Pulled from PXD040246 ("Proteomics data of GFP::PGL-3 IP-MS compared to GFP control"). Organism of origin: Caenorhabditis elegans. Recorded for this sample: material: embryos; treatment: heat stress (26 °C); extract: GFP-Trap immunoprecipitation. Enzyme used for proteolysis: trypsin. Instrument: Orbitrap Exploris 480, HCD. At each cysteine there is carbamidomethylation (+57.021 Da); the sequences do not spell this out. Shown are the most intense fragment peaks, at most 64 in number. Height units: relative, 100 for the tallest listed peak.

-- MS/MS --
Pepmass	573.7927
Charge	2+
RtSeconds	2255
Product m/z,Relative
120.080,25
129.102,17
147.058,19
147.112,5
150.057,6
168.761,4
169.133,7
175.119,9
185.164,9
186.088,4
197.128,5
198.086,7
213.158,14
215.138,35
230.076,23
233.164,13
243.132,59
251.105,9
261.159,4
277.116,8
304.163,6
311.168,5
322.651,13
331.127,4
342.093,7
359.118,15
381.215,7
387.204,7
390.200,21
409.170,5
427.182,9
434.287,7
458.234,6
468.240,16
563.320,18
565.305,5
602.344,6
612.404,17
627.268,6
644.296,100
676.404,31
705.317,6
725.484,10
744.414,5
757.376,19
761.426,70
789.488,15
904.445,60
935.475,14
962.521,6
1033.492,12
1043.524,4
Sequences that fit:
#1 IEFLPNEER 99%
Calculated mass: 1145.5717 Da | Precursor mass error: -0.7 ppm | Source protein: WD_REPEATS_REGION domain-containing protein (CELE_F02E9.10, A5Z2V7) | Residues: 207-215 | Protein's organism: Caenorhabditis elegans | Order taken from the database: P5-E7
What each peak is:
175.119,y1
304.163,y2
644.296,y5
322.651,y5^2
757.376,y6
904.445,y7
1033.492,y8
243.132,b2
390.200,b3
627.268,y5-17
215.138,a2
233.164,internal FL-28
261.159,internal FL
277.116,internal EF
120.080,immonium F